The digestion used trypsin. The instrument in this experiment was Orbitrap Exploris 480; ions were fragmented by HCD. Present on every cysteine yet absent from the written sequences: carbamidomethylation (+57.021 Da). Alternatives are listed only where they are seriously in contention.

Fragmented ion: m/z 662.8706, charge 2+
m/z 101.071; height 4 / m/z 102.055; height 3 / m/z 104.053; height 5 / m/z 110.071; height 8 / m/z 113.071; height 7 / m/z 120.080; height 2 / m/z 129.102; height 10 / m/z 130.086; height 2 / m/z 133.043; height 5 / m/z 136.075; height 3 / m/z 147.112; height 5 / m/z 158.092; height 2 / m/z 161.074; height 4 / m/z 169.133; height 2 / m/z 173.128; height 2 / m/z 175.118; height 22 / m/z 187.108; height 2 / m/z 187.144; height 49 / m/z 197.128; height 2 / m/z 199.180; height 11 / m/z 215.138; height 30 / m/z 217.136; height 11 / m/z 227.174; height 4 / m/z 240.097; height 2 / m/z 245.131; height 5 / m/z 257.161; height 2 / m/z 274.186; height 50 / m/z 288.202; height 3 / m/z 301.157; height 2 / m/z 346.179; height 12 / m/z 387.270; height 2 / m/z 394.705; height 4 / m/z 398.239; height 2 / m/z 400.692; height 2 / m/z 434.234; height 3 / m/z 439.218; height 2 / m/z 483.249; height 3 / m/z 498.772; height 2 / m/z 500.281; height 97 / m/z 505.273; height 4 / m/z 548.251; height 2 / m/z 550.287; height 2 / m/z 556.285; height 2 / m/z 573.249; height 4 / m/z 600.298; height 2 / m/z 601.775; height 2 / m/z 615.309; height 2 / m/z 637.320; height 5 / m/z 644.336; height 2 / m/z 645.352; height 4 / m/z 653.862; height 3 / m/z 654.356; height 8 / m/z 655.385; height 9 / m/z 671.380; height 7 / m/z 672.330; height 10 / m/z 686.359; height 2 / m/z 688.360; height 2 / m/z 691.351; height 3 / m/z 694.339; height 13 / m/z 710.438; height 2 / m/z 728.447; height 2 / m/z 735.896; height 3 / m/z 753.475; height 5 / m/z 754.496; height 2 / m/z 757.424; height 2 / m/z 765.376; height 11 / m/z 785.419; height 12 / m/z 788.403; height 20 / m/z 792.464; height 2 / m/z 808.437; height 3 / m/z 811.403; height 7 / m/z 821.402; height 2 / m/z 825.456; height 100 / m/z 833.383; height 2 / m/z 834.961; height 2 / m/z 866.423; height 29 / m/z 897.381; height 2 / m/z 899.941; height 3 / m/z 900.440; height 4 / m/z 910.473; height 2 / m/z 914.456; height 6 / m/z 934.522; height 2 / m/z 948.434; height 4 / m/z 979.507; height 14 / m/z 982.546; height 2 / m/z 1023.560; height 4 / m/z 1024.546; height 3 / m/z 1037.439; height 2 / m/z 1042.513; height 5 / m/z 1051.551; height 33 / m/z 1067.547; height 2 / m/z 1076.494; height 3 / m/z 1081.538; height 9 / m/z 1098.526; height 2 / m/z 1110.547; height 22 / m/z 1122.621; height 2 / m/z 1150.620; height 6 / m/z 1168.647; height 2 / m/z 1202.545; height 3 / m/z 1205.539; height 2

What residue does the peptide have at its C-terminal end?
The residue is arginine (R).

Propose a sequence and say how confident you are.
  LIGNVGRDPEVR [98%]

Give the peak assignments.
E immonium at 102.06, y1-NH3 at 158.09, y1 at 175.12, a2 at 199.18, b2 at 227.17, y2-NH3 at 257.16, y2 at 274.19, b4 at 398.24, y4 at 500.28, y5 at 615.31, prec-H2O^2 at 653.86, prec-NH3^2 at 654.36, b8-NH3 at 808.44, y7-NH3 at 811.40, b8 at 825.46, y8-NH3 at 910.47, a10 at 1023.56, b10 at 1051.55, y10-NH3 at 1081.54, a11 at 1122.62, b11 at 1150.62

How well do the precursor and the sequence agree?
The m/z calculates to 662.8702, so the error is +0.6 ppm.

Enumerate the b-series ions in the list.
b2, b4, b8, b10 and b11.

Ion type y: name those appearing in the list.
y1, y2, y4 and y5.

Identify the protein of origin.
Single-stranded DNA-binding protein (ssb, A0A415A0G3, Bacteroides intestinalis), residues 8 to 19.